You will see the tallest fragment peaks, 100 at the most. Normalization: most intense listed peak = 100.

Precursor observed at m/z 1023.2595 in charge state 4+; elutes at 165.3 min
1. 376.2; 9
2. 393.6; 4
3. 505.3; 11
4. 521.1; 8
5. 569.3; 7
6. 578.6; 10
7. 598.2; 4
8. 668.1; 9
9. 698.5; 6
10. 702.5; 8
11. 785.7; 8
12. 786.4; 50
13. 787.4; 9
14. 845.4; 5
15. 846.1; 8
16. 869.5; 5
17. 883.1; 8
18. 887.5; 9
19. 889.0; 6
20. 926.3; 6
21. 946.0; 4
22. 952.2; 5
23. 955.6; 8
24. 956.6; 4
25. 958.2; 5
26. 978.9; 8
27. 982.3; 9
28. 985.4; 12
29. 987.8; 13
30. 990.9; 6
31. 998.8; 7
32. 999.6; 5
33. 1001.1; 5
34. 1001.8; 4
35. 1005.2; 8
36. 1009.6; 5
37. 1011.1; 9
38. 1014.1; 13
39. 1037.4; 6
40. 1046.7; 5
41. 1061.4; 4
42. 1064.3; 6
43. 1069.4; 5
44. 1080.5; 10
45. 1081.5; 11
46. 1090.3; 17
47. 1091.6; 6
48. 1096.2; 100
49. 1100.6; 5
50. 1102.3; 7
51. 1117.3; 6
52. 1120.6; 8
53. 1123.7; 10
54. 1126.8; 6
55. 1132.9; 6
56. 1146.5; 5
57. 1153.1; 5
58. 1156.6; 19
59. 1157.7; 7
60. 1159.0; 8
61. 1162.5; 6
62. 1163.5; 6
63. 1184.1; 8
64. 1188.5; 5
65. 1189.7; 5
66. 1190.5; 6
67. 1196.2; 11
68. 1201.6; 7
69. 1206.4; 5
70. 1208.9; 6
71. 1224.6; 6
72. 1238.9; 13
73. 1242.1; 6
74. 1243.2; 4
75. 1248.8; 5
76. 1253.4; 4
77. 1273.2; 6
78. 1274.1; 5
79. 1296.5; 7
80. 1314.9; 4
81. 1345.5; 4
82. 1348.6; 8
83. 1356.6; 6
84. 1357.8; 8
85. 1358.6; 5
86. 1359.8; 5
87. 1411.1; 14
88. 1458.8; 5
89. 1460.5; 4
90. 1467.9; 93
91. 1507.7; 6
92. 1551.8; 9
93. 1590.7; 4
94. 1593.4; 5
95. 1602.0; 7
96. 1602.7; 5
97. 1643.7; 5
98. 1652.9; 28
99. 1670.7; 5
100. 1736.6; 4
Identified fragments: 376.2 [y1 +K(tmt)] | 505.3 [y2 +E] | 786.4 [y5 +PAL] | 887.5 [y6 +T] | 1156.6 [y9 +PAT] | 1091.6 [y18++] | 1163.5 [y20++ +SG] | 883.1 [b15++] | 1411.1 [b25++] | 1467.9 [b26++ +L] | 1551.8 [b28++ +PA] | 1652.9 [b30++ +TT] | 869.5 [y6-H2O] | 787.4 [y5 isotope] | 1157.7 [y9 isotope]
First choice: (tmt)-GHDLSPLASDILTNTSGSMDEGDDYLPATTPALEK(tmt), 0.90
Modified residues: a TMT 6/10/11-plex tag on the N-terminus and a TMT 6/10/11-plex tag on K35 | Calculated mass: 4089.0142 Da | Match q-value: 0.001 | Protein: Microtubule-associated protein 2 (MAP2, P11137) | Taxon: Homo sapiens | Measured neutral mass: 4089.009 Da | Residues the ladder does not order: G1-T15, S16-G17, S18-Y25, P27-A28, P31-L33

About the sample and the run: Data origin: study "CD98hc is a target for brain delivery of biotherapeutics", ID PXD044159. Sample from Homo sapiens. Protease for the digest: trypsin. Instrument: Orbitrap Fusion (fragmentation by CID). Fragments were measured at unit resolution, so match them within 0.5 m/z.